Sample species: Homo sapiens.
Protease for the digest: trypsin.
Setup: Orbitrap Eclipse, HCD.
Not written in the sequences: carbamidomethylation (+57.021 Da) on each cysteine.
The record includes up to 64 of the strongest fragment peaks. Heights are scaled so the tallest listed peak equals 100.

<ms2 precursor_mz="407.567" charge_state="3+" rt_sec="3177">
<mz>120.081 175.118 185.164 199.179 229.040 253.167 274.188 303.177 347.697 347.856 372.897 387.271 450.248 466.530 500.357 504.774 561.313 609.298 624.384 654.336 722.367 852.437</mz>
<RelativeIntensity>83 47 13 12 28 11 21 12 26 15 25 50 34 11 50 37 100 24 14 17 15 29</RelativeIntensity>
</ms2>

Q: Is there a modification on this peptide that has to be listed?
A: No, there is none to report.

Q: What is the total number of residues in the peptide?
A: Number of residues: 10.

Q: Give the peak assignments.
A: 175.12 y1+, 303.18 y2+, 450.25 y3+, 654.34 y5+, 852.44 y7+, 504.77 y8++, 561.31 y9++, 624.38 b6+, 185.16 a2+, 120.08 imm. F

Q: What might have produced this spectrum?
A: VLRPTGFFQR
Estimated confidence: high